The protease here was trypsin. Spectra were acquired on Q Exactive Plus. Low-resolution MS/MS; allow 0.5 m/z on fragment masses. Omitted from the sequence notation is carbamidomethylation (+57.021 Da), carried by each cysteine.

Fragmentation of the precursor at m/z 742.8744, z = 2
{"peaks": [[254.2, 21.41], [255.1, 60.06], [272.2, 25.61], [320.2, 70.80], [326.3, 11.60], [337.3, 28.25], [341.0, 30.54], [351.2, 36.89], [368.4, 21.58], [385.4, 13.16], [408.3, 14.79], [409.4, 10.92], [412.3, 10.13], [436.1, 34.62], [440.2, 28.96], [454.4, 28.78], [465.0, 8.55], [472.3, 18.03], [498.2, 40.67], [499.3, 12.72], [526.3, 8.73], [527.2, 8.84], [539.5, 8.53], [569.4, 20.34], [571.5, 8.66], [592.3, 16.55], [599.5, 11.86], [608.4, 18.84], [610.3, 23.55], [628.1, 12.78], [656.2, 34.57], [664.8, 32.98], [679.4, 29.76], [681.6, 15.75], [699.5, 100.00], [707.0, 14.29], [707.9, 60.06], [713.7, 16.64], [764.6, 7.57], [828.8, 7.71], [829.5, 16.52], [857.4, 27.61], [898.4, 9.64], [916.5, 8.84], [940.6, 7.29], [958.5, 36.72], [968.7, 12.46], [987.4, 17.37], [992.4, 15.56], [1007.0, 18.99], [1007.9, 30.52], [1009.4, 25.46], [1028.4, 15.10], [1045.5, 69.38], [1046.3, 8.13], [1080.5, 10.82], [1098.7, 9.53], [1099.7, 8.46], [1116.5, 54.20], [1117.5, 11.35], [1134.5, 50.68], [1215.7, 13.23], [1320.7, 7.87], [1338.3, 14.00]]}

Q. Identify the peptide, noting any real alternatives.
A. GVIVASTNSSAFGM(ox)K
How sure: 99%

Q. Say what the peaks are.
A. y3+ +GM(ox)K 351.2, y4+ +F 498.2, y5+ +A 569.4, y6+ +S 656.2, y8+ +NS 857.4, y9+ +T 958.5, y10+ +S 1045.5, y11+ +A 1116.5, y12+ +V 1215.7, y12++ 608.4, y13++ +I 664.8, b5+ 440.2, b6+ +S 527.2, b9+ +TNS 829.5, b10+ +S 916.5, b11+ +A 987.4, b12+ +F 1134.5, y9-H2O+ 940.6, y10-NH3+ 1028.4, b7-H2O+ 610.3, b10-H2O+ 898.4, b14-H2O+ 1320.7, a5+ 412.3, y11+ isotope 1117.5

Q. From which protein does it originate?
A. Putative ribosomal RNA large subunit methyltransferase YwbD (ywbD, P39587), residues 333 to 347.